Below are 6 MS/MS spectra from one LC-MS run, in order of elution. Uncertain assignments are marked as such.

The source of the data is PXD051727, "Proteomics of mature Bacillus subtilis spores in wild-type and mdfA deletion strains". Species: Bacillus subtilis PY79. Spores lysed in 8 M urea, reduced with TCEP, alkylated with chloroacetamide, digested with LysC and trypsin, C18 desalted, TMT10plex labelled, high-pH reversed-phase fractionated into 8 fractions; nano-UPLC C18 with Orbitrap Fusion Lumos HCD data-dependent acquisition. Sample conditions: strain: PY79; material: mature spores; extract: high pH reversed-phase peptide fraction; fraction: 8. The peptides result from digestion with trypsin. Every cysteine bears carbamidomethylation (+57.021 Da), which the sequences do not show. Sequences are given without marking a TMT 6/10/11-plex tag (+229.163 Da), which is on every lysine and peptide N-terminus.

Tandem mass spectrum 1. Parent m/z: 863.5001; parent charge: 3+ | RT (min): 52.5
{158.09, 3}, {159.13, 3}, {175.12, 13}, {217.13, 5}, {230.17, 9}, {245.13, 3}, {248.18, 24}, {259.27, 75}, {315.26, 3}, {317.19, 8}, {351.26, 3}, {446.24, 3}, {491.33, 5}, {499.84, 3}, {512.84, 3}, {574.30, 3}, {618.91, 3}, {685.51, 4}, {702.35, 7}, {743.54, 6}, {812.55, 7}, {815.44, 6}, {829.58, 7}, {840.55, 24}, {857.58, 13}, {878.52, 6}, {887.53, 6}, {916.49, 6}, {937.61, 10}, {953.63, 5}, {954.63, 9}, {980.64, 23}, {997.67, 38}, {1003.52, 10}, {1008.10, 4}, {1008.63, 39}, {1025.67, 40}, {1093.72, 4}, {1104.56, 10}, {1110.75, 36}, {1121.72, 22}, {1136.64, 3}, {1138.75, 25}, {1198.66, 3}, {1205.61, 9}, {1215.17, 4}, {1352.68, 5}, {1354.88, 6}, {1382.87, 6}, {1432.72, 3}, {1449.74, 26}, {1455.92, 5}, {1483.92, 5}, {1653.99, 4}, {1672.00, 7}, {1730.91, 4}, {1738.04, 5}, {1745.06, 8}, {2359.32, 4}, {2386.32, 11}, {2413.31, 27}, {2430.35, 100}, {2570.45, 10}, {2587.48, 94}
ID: KRNPALPFTTSTLQQEAAR as its M+1 isotope [very strong, 99%]
Formula: C108[13C]8H193N31[15N]2O33
Theoretical neutral mass: 2586.4648 Da
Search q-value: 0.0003
Peak annotations:
{158.09, 3} <y1-NH3>, {159.13, 3} <?>, {175.12, 13} <y1>, {217.13, 5} <int(PF-CO)>, {230.17, 9} <cleaved tag>, {245.13, 3} <int(PF)>, {248.18, 24} <?>, {259.27, 75} <?>, {315.26, 3} <?>, {317.19, 8} <y3>, {351.26, 3} <?>, {446.24, 3} <y4>, {491.33, 5} <?>, {499.84, 3} <?>, {512.84, 3} <?>, {574.30, 3} <y5>, {618.91, 3} <?>, {685.51, 4} <?>, {702.35, 7} <y6>, {743.54, 6} <b2>, {812.55, 7} <?>, {815.44, 6} <y7>, {829.58, 7} <a3>, {840.55, 24} <b3-NH3>, {857.58, 13} <b3>, {878.52, 6} <?>, {887.53, 6} <?>, {916.49, 6} <y8>, {937.61, 10} <b4-NH3>, {953.63, 5} <?>, {954.63, 9} <b4>, {980.64, 23} <?>, {997.67, 38} <a5>, {1003.52, 10} <y9>, {1008.10, 4} <?>, {1008.63, 39} <b5-NH3>, {1025.67, 40} <b5>, {1093.72, 4} <?>, {1104.56, 10} <y10>, {1110.75, 36} <a6>, {1121.72, 22} <b6-NH3>, {1136.64, 3} <?>, {1138.75, 25} <b6>, {1198.66, 3} <?>, {1205.61, 9} <y11>, {1215.17, 4} <?>, {1352.68, 5} <y12>, {1354.88, 6} <a8>, {1382.87, 6} <b8>, {1432.72, 3} <y13-NH3>, {1449.74, 26} <y13>, {1455.92, 5} <a9>, {1483.92, 5} <b9>, {1653.99, 4} <b11-H2O>, {1672.00, 7} <b11>, {1730.91, 4} <y16>, {1738.04, 5} <?>, {1745.06, 8} <?>, {2359.32, 4} <?>, {2386.32, 11} <?>, {2413.31, 27} <?>, {2430.35, 100} <?>, {2570.45, 10} <?>, {2587.48, 94} <precursor>

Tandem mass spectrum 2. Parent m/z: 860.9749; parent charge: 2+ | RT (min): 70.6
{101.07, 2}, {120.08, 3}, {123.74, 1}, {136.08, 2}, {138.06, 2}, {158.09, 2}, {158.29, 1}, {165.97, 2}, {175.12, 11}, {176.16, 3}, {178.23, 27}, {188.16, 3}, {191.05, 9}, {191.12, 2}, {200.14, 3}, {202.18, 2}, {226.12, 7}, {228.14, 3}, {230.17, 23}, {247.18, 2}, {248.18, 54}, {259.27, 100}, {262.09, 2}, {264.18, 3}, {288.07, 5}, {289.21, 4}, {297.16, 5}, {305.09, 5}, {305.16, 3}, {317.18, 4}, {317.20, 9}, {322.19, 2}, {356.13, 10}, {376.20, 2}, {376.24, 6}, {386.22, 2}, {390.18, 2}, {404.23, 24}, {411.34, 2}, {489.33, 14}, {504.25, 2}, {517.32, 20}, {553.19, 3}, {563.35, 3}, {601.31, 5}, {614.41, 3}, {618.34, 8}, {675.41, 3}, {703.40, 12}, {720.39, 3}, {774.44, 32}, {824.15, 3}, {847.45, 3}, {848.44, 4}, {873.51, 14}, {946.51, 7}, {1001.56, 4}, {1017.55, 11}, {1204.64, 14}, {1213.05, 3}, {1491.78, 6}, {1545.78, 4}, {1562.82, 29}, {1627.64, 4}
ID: SSLWAVQTPQAFR as its M+1 isotope [very strong, 99%]
Formula: C76[13C]4H123N20[15N]O21
Theoretical neutral mass: 1718.9307 Da
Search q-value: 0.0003
Peak annotations:
{101.07, 2} <Q immonium>, {120.08, 3} <F immonium>, {123.74, 1} <?>, {136.08, 2} <?>, {138.06, 2} <?>, {158.09, 2} <y1-NH3>, {158.29, 1} <?>, {165.97, 2} <?>, {175.12, 11} <y1>, {176.16, 3} <?>, {178.23, 27} <?>, {188.16, 3} <?>, {191.05, 9} <?>, {191.12, 2} <?>, {200.14, 3} <?>, {202.18, 2} <?>, {226.12, 7} <?>, {228.14, 3} <?>, {230.17, 23} <cleaved tag>, {247.18, 2} <?>, {248.18, 54} <?>, {259.27, 100} <?>, {262.09, 2} <?>, {264.18, 3} <?>, {288.07, 5} <?>, {289.21, 4} <a1>, {297.16, 5} <int(PQA)>, {305.09, 5} <?>, {305.16, 3} <y2-NH3>, {317.18, 4} <?>, {317.20, 9} <b1>, {322.19, 2} <y2>, {356.13, 10} <?>, {376.20, 2} <y3-NH3>, {376.24, 6} <a2>, {386.22, 2} <b2-H2O>, {390.18, 2} <?>, {404.23, 24} <b2>, {411.34, 2} <?>, {489.33, 14} <a3>, {504.25, 2} <y4-NH3>, {517.32, 20} <b3>, {553.19, 3} <?>, {563.35, 3} <?>, {601.31, 5} <y5-NH3>, {614.41, 3} <?>, {618.34, 8} <y5>, {675.41, 3} <a4>, {703.40, 12} <b4>, {720.39, 3} <?>, {774.44, 32} <b5>, {824.15, 3} <?>, {847.45, 3} <y7>, {848.44, 4} <?>, {873.51, 14} <b6>, {946.51, 7} <y8>, {1001.56, 4} <b7>, {1017.55, 11} <y9>, {1204.64, 14} <?>, {1213.05, 3} <?>, {1491.78, 6} <?>, {1545.78, 4} <?>, {1562.82, 29} <?>, {1627.64, 4} <?>

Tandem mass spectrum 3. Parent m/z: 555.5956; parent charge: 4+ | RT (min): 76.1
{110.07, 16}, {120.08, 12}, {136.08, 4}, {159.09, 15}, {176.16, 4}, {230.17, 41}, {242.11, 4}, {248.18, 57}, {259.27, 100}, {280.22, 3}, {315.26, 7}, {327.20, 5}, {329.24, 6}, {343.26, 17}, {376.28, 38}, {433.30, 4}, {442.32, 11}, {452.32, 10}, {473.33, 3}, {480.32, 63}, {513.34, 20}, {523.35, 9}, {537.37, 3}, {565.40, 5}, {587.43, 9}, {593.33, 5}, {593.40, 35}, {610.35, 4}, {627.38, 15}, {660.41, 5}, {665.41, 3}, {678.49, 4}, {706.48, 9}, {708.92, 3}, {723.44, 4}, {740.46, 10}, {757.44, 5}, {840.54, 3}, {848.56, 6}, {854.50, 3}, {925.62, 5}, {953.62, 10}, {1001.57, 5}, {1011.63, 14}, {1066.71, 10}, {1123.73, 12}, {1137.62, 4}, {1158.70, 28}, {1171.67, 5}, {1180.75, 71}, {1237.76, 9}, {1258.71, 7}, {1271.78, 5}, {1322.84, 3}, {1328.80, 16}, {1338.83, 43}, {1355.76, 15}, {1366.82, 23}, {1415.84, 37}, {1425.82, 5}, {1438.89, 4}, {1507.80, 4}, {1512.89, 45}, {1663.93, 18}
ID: LHLIPSGIFYKDK as its M+1 isotope [very strong, 99%]
Formula: C98[13C]12H175N20[15N]3O24
Theoretical neutral mass: 2217.3494 Da
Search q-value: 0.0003
Peak annotations:
{110.07, 16} <H immonium>, {120.08, 12} <F immonium>, {136.08, 4} <Y immonium>, {159.09, 15} <?>, {176.16, 4} <?>, {230.17, 41} <cleaved tag>, {242.11, 4} <int(PSG)>, {248.18, 57} <?>, {259.27, 100} <?>, {280.22, 3} <?>, {315.26, 7} <a1>, {327.20, 5} <?>, {329.24, 6} <?>, {343.26, 17} <b1>, {376.28, 38} <y1>, {433.30, 4} <?>, {442.32, 11} <?>, {452.32, 10} <a2>, {473.33, 3} <?>, {480.32, 63} <b2>, {513.34, 20} <?>, {523.35, 9} <?>, {537.37, 3} <?>, {565.40, 5} <a3>, {587.43, 9} <?>, {593.33, 5} <?>, {593.40, 35} <b3>, {610.35, 4} <?>, {627.38, 15} <?>, {660.41, 5} <?>, {665.41, 3} <?>, {678.49, 4} <a4>, {706.48, 9} <b4>, {708.92, 3} <?>, {723.44, 4} <?>, {740.46, 10} <?>, {757.44, 5} <?>, {840.54, 3} <?>, {848.56, 6} <y3>, {854.50, 3} <?>, {925.62, 5} <?>, {953.62, 10} <?>, {1001.57, 5} <?>, {1011.63, 14} <y4>, {1066.71, 10} <?>, {1123.73, 12} <?>, {1137.62, 4} <?>, {1158.70, 28} <y5>, {1171.67, 5} <?>, {1180.75, 71} <?>, {1237.76, 9} <?>, {1258.71, 7} <?>, {1271.78, 5} <y6>, {1322.84, 3} <?>, {1328.80, 16} <y7>, {1338.83, 43} <?>, {1355.76, 15} <?>, {1366.82, 23} <?>, {1415.84, 37} <y8>, {1425.82, 5} <?>, {1438.89, 4} <?>, {1507.80, 4} <?>, {1512.89, 45} <y9>, {1663.93, 18} <?>

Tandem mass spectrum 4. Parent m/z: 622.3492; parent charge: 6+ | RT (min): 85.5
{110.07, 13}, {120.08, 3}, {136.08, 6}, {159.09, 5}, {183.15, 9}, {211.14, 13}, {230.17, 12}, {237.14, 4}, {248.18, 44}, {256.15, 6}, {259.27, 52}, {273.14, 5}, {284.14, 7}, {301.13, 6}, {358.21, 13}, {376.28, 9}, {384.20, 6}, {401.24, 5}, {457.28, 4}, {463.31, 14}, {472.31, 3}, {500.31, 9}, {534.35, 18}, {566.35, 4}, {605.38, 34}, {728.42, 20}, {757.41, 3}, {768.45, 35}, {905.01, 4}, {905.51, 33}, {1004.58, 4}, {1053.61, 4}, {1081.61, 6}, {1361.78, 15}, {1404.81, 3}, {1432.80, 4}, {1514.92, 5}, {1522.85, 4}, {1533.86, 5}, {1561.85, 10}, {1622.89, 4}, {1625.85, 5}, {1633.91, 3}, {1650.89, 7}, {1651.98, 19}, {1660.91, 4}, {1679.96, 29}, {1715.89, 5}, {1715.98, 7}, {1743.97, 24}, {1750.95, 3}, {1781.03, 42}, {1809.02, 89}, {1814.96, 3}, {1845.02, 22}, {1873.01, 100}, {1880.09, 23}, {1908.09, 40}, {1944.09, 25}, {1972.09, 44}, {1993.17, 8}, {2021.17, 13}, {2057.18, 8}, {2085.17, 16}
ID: unassigned

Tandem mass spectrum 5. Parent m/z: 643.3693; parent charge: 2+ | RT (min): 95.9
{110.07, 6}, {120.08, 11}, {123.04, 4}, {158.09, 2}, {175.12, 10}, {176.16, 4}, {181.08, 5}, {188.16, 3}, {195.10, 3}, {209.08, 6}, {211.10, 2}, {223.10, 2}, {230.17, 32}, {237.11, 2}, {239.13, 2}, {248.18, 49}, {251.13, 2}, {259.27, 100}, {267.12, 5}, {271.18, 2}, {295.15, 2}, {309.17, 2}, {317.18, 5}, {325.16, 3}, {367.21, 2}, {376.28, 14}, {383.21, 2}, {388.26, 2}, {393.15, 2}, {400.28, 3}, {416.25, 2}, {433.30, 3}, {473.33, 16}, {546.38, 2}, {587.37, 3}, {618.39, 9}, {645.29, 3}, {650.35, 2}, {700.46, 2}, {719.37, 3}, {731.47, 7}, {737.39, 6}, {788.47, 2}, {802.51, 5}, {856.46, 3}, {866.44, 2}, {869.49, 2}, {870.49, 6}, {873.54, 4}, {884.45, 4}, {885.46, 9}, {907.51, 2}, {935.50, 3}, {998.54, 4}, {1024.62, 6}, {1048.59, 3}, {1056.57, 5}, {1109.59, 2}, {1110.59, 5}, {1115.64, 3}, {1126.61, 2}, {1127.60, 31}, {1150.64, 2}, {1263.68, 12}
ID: WFSSFILR as its M+1 isotope [moderate, 75%]
Peak annotations:
{110.07, 6} <?>, {120.08, 11} <F immonium>, {123.04, 4} <?>, {158.09, 2} <y1-NH3>, {175.12, 10} <y1>, {176.16, 4} <?>, {181.08, 5} <?>, {188.16, 3} <?>, {195.10, 3} <?>, {209.08, 6} <?>, {211.10, 2} <?>, {223.10, 2} <?>, {230.17, 32} <cleaved tag>, {237.11, 2} <?>, {239.13, 2} <?>, {248.18, 49} <?>, {251.13, 2} <?>, {259.27, 100} <?>, {267.12, 5} <?>, {271.18, 2} <y2-NH3>, {295.15, 2} <?>, {309.17, 2} <?>, {317.18, 5} <?>, {325.16, 3} <?>, {367.21, 2} <?>, {376.28, 14} <?>, {383.21, 2} <?>, {388.26, 2} <a1>, {393.15, 2} <?>, {400.28, 3} <?>, {416.25, 2} <b1>, {433.30, 3} <?>, {473.33, 16} <?>, {546.38, 2} <?>, {587.37, 3} <?>, {618.39, 9} <?>, {645.29, 3} <?>, {650.35, 2} <b3>, {700.46, 2} <?>, {719.37, 3} <b4-H2O>, {731.47, 7} <?>, {737.39, 6} <b4>, {788.47, 2} <?>, {802.51, 5} <?>, {856.46, 3} <a5>, {866.44, 2} <b5-H2O>, {869.49, 2} <y7>, {870.49, 6} <y7 isotope>, {873.54, 4} <?>, {884.45, 4} <b5>, {885.46, 9} <b5 isotope>, {907.51, 2} <?>, {935.50, 3} <?>, {998.54, 4} <?>, {1024.62, 6} <?>, {1048.59, 3} <?>, {1056.57, 5} <?>, {1109.59, 2} <?>, {1110.59, 5} <?>, {1115.64, 3} <?>, {1126.61, 2} <?>, {1127.60, 31} <?>, {1150.64, 2} <?>, {1263.68, 12} <?>

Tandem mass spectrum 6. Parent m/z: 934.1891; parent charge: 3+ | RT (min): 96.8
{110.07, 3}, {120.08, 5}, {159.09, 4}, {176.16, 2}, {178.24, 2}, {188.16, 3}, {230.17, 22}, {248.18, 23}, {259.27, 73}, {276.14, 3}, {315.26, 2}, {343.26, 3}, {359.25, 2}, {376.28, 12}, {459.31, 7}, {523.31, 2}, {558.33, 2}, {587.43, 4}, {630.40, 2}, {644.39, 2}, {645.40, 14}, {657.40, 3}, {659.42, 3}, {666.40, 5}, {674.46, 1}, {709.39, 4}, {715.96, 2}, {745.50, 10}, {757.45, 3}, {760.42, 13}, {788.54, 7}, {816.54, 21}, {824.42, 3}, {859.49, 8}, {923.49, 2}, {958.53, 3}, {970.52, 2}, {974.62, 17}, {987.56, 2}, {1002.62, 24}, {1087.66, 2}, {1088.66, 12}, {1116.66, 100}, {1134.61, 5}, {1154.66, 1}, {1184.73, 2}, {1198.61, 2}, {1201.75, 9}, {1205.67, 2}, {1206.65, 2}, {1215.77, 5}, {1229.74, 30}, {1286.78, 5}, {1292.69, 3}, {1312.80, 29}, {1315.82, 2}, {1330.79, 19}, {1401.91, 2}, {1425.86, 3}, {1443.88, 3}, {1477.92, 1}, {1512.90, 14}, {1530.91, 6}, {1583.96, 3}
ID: KSAAWNITLSAFQVDWM[Oxidation]K as its M+1 isotope [very strong, 98%]
Formula: C121[13C]12H206N27[15N]3O33S
Theoretical neutral mass: 2798.5398 Da
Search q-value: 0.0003
Peak annotations:
{110.07, 3} <?>, {120.08, 5} <F immonium>, {159.09, 4} <W immonium>, {176.16, 2} <?>, {178.24, 2} <?>, {188.16, 3} <?>, {230.17, 22} <cleaved tag>, {248.18, 23} <?>, {259.27, 73} <?>, {276.14, 3} <int(FQ)>, {315.26, 2} <?>, {343.26, 3} <?>, {359.25, 2} <y1-NH3>, {376.28, 12} <y1>, {459.31, 7} <y2-CH4SO>, {523.31, 2} <y2>, {558.33, 2} <?>, {587.43, 4} <b1>, {630.40, 2} <?>, {644.39, 2} <?>, {645.40, 14} <y3-CH4SO>, {657.40, 3} <?>, {659.42, 3} <?>, {666.40, 5} <?>, {674.46, 1} <b2>, {709.39, 4} <y3>, {715.96, 2} <?>, {745.50, 10} <b3>, {757.45, 3} <?>, {760.42, 13} <y4-CH4SO>, {788.54, 7} <a4>, {816.54, 21} <b4>, {824.42, 3} <y4>, {859.49, 8} <y5-CH4SO>, {923.49, 2} <y5>, {958.53, 3} <?>, {970.52, 2} <?>, {974.62, 17} <a5>, {987.56, 2} <?>, {1002.62, 24} <b5>, {1087.66, 2} <?>, {1088.66, 12} <?>, {1116.66, 100} <b6>, {1134.61, 5} <y7-CH4SO>, {1154.66, 1} <?>, {1184.73, 2} <?>, {1198.61, 2} <y7>, {1201.75, 9} <a7>, {1205.67, 2} <?>, {1206.65, 2} <?>, {1215.77, 5} <?>, {1229.74, 30} <b7>, {1286.78, 5} <?>, {1292.69, 3} <y9-CH4SO>, {1312.80, 29} <?>, {1315.82, 2} <?>, {1330.79, 19} <b8>, {1401.91, 2} <?>, {1425.86, 3} <b9-H2O>, {1443.88, 3} <b9>, {1477.92, 1} <?>, {1512.90, 14} <b10-H2O>, {1530.91, 6} <b10>, {1583.96, 3} <?>